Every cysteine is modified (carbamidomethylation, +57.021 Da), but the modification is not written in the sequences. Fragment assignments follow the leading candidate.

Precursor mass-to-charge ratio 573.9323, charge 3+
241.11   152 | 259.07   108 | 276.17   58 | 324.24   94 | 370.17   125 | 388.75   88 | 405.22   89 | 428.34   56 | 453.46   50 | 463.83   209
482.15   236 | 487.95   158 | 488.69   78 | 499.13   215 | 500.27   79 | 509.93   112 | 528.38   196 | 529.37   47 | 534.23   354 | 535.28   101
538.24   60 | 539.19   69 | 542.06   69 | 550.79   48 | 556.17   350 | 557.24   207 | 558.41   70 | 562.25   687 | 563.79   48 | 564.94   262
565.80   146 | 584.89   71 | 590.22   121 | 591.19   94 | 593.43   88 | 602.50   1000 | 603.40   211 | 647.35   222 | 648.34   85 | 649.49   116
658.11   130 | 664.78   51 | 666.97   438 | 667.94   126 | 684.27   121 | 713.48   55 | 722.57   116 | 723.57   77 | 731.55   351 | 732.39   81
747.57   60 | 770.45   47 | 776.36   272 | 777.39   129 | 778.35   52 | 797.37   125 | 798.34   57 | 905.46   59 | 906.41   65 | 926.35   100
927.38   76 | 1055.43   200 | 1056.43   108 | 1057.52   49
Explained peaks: 276.17 y2+ +EK, 405.22 y3+ +E, 534.23 y4+ +E, 647.35 y5+ +I, 324.24 y5++, 776.36 y6+ +E, 388.75 y6++, 905.46 y7+ +E, 453.46 y7++, 509.93 y8++ +L, 602.50 y10++ +GK, 666.97 y11++ +E, 731.55 y12++ +E, 259.07 b2+ +EE, 564.94 y9-H2O++, 241.11 b2-H2O+, 370.17 b3-H2O+, 499.13 b4-H2O+, 556.17 b5-H2O+, 684.27 b6-H2O+, 797.37 b7-H2O+, 463.83 b8-H2O++, 1055.43 b9-H2O+, 528.38 b9-H2O++, 584.89 b10-H2O++, 649.49 b11-H2O++, 500.27 b4-H2O+ isotope, 535.28 y4+ isotope, 648.34 y5+ isotope, 777.39 y6+ isotope, 1056.43 b9-H2O+ isotope
Possible identities:
  EEEEGKLEEIEEEK [99%]
Modified residues: none
Elemental formula: C71H114N16O33
Calculated monoisotopic mass: 1718.7734 Da
Matched intensity: 62%

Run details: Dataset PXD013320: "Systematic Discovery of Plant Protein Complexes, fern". Species sampled: Ceratopteris richardii. The proteins underwent trypsin digestion. What were the spectra measured on? Orbitrap Fusion. Expect fragment mass errors of up to 0.5 m/z.